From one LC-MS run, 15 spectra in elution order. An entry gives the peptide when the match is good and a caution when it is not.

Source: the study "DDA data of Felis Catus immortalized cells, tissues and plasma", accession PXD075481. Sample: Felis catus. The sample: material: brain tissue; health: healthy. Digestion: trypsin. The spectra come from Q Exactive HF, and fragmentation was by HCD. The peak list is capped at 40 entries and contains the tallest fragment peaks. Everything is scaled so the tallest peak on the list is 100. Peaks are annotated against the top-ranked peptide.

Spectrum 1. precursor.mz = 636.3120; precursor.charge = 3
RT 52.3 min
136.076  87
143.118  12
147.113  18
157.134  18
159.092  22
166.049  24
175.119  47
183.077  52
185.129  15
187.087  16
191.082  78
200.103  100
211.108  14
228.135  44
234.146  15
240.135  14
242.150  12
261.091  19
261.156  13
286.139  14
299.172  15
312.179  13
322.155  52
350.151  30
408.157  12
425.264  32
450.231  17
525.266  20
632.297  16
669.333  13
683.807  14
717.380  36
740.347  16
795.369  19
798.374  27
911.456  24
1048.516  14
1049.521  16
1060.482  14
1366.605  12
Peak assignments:
y1: 147.113
y2: 261.156
y5: 632.297
y9: 1060.482
b2: 350.151
a2: 322.155
internal ALG: 242.150
internal LGQ: 299.172
imm Y: 136.076
imm W: 159.092
Peptide: YWALGQKDEALEQNNK
Assignment confidence: 90%

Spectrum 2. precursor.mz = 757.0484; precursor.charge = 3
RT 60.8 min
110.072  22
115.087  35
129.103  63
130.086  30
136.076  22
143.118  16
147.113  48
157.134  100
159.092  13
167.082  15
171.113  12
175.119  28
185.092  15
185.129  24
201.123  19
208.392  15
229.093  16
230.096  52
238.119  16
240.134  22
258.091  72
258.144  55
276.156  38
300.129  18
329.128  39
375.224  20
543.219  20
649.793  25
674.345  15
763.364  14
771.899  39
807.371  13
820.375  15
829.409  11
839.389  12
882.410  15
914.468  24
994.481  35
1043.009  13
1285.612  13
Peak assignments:
y1: 147.113
y2: 276.156
y3: 375.224
y6: 674.345
y13^2: 771.899
y14^2: 829.409
y16^2: 914.468
y17^2: 994.481
y18^2: 1043.009
b2: 185.129
y1-H2O: 129.103
y1-NH3: 130.086
y2-H2O: 258.144
a2: 157.134
internal AV-CO: 143.118
internal AV: 171.113
internal NN: 229.093
internal PC[Carbamidomethyl]-CO: 230.096
internal PC[Carbamidomethyl]: 258.091
internal NNA: 300.129
internal PC[Carbamidomethyl]A: 329.128
Peptide: ALPC[Carbamidomethyl]AVDVRDEQQINNAVEK
Assignment confidence: 90%

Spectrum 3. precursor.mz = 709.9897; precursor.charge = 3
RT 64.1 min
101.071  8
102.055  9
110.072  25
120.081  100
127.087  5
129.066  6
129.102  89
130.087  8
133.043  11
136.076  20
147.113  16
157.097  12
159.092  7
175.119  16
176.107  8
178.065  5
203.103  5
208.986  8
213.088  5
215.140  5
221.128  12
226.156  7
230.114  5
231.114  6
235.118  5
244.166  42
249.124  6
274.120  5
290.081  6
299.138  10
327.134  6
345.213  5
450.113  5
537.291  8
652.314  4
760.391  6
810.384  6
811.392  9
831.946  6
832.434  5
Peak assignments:
y1: 147.113
y2: 244.166
y3: 345.213
b2: 157.097
y1-NH3: 130.087
y2-H2O: 226.156
a2: 129.102
internal LT: 215.140
internal FT-CO: 221.128
internal FT-H2O: 231.114
internal FT: 249.124
internal C[Carbamidomethyl]L: 274.120
internal EC[Carbamidomethyl]: 290.081
internal EC[Carbamidomethyl]C[Carbamidomethyl]: 450.113
imm E: 102.055
imm F: 120.081
imm C(cam): 133.043
Peptide: GVFTEC[Carbamidomethyl]C[Carbamidomethyl]EAADKAAC[Carbamidomethyl]LTPK
Assignment confidence: 90%

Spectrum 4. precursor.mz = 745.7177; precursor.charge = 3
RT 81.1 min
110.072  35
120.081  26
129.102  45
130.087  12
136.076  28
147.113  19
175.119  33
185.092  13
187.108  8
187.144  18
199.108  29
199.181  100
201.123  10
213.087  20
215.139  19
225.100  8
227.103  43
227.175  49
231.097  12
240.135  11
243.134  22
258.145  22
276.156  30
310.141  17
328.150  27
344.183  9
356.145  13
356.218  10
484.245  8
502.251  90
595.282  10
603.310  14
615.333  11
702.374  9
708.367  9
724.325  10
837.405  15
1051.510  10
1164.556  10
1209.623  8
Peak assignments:
y1: 147.113
y2: 276.156
y4: 502.251
y5: 615.333
b2: 227.175
b3: 356.218
y1-H2O: 129.102
y1-NH3: 130.087
y2-H2O: 258.145
y4-H2O: 484.245
a2: 199.181
internal TL-CO: 187.144
internal TP: 199.108
internal ET-H2O: 213.087
internal TL: 215.139
internal PE: 227.103
internal ET: 231.097
internal LE: 243.134
internal ETP-H2O: 310.141
internal ETP: 328.150
internal LET: 344.183
internal PEE: 356.145
imm H: 110.072
Peptide: ILETPETLESADAHLIPEEK
Assignment confidence: 90%

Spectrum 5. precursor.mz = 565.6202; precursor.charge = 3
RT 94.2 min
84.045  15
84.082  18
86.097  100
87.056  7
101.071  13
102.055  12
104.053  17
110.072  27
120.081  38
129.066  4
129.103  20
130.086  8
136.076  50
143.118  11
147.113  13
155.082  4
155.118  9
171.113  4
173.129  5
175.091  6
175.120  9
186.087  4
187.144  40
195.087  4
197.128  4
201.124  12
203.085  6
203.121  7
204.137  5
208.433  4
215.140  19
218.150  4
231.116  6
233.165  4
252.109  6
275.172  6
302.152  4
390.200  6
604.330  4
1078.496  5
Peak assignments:
y1: 147.113
y2: 204.137
y3: 275.172
y4: 390.200
y6: 604.330
b2: 201.124
y1-H2O: 129.103
y1-NH3: 130.086
a2: 173.129
imm Q-NH3: 84.045
imm K-NH3: 84.082
imm L/I: 86.097
imm Q: 101.071
imm M: 104.053
imm F: 120.081
Peptide: ISDFGQMAAGLTIDAGK
Assignment confidence: 90%

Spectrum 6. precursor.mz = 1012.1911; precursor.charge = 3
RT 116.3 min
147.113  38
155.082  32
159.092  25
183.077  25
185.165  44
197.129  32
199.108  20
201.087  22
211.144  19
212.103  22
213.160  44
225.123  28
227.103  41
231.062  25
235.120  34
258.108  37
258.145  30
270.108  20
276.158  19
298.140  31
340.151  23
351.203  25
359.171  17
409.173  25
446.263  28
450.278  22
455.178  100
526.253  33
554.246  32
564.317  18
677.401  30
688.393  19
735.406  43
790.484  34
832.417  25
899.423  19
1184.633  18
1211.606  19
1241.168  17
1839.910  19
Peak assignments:
y1: 147.113
y6: 735.406
y21^2: 1184.633
y22^2: 1241.168
b2: 225.123
b3: 340.151
b4: 455.178
b5: 554.246
y2-NH3: 258.145
a2: 197.129
a5: 526.253
Peptide: [Gln->pyro-Glu]-QIDDVLSVASVRPAVLQVEC[Carbamidomethyl]HPYLSQK
Assignment confidence: 90%

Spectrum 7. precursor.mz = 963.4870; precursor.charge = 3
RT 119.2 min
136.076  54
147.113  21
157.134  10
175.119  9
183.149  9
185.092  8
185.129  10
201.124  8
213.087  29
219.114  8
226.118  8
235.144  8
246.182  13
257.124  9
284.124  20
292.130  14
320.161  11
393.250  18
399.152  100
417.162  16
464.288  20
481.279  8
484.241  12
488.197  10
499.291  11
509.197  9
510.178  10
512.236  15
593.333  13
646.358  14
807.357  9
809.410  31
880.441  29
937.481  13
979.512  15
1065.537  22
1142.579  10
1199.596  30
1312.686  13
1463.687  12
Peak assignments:
y1: 147.113
y2: 246.182
y3: 393.250
y4: 464.288
y5: 593.333
y8: 880.441
y9: 979.512
y10: 1142.579
y11: 1199.596
y12: 1312.686
b2: 185.129
b5: 499.291
b6: 646.358
b7: 809.410
b8: 937.481
b9: 1065.537
b13: 1463.687
b5-H2O: 481.279
a2: 157.134
internal PD-CO: 185.092
internal PD: 213.087
internal AF: 219.114
internal QP: 226.118
internal QQ: 257.124
internal PDA: 284.124
internal YQ: 292.130
internal GYV: 320.161
internal PDAD: 399.152
internal ASEE: 417.162
internal PDADI: 512.236
imm Y: 136.076
Peptide: IADKAFYQQPDADIIGYVASEEAFVK
Assignment confidence: 99%

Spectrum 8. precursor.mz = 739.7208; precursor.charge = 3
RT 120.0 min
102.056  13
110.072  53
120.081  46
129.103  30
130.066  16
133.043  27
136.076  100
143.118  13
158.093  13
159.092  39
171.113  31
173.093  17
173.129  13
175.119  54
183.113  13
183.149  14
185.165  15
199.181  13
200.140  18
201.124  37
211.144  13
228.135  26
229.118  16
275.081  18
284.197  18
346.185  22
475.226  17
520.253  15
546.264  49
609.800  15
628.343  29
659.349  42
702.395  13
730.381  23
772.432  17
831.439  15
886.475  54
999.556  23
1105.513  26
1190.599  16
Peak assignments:
y1: 175.119
y3: 346.185
y4: 475.226
y5: 546.264
y6: 659.349
y7: 772.432
y8: 886.475
y9: 999.556
b4: 520.253
b7: 831.439
b9: 1105.513
b10^2: 609.800
y1-NH3: 158.093
a1: 102.056
internal PL-CO: 183.149
internal NL-CO: 200.140
internal PL: 211.144
internal NL: 228.135
internal C[Carbamidomethyl]N: 275.081
imm F: 120.081
imm C(cam): 133.043
Peptide: ERFSPLTC[Carbamidomethyl]NLINLLAENGR
Assignment confidence: 99%

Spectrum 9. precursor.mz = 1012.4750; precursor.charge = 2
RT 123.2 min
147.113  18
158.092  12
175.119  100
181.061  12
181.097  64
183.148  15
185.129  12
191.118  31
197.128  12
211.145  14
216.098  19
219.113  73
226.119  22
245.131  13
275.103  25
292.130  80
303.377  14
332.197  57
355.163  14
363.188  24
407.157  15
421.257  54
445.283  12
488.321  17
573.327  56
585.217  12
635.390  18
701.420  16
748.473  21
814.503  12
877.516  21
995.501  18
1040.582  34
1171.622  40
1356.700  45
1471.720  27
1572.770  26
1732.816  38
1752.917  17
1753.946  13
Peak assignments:
y1: 175.119
y4: 488.321
y5: 635.390
y6: 748.473
y7: 877.516
y8: 1040.582
y9: 1171.622
y11: 1356.700
y12: 1471.720
y13: 1572.770
y14: 1732.816
b2: 292.130
y1-NH3: 158.092
b2-NH3: 275.103
Peptide: YQC[Carbamidomethyl]TDGQMYEIFSIIR
Assignment confidence: 99%

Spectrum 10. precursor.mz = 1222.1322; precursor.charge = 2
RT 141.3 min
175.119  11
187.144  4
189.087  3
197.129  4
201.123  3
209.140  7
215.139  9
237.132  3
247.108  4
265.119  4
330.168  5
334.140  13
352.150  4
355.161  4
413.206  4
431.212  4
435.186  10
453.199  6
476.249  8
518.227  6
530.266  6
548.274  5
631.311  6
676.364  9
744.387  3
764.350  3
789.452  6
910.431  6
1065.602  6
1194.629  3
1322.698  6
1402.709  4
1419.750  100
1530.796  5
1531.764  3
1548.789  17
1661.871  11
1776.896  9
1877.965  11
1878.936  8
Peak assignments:
y1: 175.119
y4: 476.249
y6: 676.364
y7: 789.452
y9: 1065.602
y10: 1194.629
y12: 1322.698
y13: 1419.750
y14: 1548.789
y15: 1661.871
y16: 1776.896
y17: 1877.965
b2: 189.087
b3: 352.150
b4: 453.199
y13-NH3: 1402.709
y14-H2O: 1530.796
y14-NH3: 1531.764
b3-H2O: 334.140
b4-H2O: 435.186
b5-H2O: 548.274
b7-H2O: 764.350
internal TL-CO: 187.144
internal TL-H2O: 197.129
internal IS: 201.123
internal TL: 215.139
internal YT-H2O: 247.108
internal YT: 265.119
internal LTD: 330.168
internal EPGA: 355.161
internal TLTD: 431.212
internal PGAEY: 518.227
internal PGAEYI: 631.311
Peptide: TSYTLTDLEPGAEYIISITAER
Assignment confidence: 99%

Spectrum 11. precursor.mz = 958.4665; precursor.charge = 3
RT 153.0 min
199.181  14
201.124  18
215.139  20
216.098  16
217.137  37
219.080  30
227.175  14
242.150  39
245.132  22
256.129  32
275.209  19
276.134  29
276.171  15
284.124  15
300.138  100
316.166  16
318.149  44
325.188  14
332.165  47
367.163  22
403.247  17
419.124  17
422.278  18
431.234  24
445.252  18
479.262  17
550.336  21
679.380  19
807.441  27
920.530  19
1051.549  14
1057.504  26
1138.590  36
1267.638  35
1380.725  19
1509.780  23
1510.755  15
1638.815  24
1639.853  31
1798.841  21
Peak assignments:
y2: 275.209
y3: 422.278
y4: 550.336
y5: 679.380
y6: 807.441
y7: 920.530
y9: 1138.590
y10: 1267.638
y11: 1380.725
y12: 1509.780
y13: 1638.815
y14: 1798.841
y17^2: 1057.504
b3: 318.149
b4: 431.234
b3-H2O: 300.138
internal IL-CO: 199.181
internal QS: 216.098
internal MI-CO: 217.137
internal SM: 219.080
internal IL: 227.175
internal LQ: 242.150
internal MI: 245.132
internal SPA: 256.129
internal QF: 276.134
internal FK: 276.171
internal PAF: 316.166
internal SMI: 332.165
internal C[Carbamidomethyl]EE: 419.124
internal SMIL: 445.252
Peptide: VSMILQSPAFC[Carbamidomethyl]EELESMIQEQFKK picked at isotope +1
Assignment confidence: 90%

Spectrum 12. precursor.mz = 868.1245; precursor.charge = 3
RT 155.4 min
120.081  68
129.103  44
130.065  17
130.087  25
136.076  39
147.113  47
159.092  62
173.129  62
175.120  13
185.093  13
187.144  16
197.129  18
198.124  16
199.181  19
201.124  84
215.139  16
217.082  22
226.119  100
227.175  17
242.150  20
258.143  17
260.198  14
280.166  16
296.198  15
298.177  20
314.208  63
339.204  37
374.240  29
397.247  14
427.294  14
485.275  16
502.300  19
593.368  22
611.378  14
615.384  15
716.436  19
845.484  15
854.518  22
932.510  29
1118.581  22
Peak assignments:
y1: 147.113
y2: 260.198
y3: 374.240
y4: 502.300
y5: 615.384
y6: 716.436
y7: 845.484
y8: 932.510
y9: 1118.581
b2: 201.124
b3: 314.208
b4: 427.294
y1-H2O: 129.103
y1-NH3: 130.087
y4-NH3: 485.275
b3-H2O: 296.198
b6-H2O: 611.378
a2: 173.129
internal LT-CO: 187.144
internal LT-H2O: 197.129
internal PQ-CO: 198.124
internal LL-CO: 199.181
internal LT: 215.139
internal SE: 217.082
internal PQ: 226.119
internal LL: 227.175
internal QI: 242.150
internal IGS: 258.143
internal IPQ: 339.204
imm W: 159.092
Peptide: SLLLTTIPQIGSMEWSETLQNLK
Assignment confidence: 99%

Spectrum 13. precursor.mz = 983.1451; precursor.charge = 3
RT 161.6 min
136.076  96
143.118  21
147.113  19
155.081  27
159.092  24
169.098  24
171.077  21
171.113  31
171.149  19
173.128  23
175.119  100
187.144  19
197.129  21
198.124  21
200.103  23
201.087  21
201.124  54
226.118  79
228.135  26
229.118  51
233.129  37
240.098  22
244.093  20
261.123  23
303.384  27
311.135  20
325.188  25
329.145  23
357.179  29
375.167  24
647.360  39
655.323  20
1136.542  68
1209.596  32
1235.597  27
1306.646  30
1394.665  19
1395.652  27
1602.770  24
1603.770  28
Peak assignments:
y1: 175.119
y5: 647.360
y11: 1209.596
y13: 1394.665
y15: 1602.770
b2: 229.118
b3: 357.179
a2: 201.124
internal EQA-H2O: 311.135
internal EQA: 329.145
y15+i: 1603.770
Peptide: VEQAEFSDLNLVAHANGGFSVDMEVLR
Assignment confidence: 90%

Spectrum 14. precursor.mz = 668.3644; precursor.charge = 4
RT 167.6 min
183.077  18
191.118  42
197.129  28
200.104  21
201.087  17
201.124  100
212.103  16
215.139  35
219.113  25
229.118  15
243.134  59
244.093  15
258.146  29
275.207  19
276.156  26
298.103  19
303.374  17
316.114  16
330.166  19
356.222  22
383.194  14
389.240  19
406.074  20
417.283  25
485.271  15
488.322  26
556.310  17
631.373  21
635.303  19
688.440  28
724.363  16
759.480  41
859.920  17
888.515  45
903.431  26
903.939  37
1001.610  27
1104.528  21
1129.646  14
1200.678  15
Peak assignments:
y2: 275.207
y4: 417.283
y5: 488.322
y7: 688.440
y8: 759.480
y9: 888.515
y10: 1001.610
y11: 1129.646
y12: 1200.678
b2: 201.124
b3: 330.166
b4-H2O: 383.194
internal EAD-H2O: 298.103
internal EAD: 316.114
internal LKDQ: 485.271
Peptide: SLEADLEDLKDQIAQLEASLAAAKK
Assignment confidence: 90%

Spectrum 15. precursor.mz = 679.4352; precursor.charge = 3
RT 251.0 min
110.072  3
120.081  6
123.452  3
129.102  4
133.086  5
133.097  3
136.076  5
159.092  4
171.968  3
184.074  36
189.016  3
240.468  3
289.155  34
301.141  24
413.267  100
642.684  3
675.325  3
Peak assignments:
b2^2: 129.102
b7^2: 413.267
Peptide: KKVENLIIAVNTLNILIK
Assignment confidence: 60%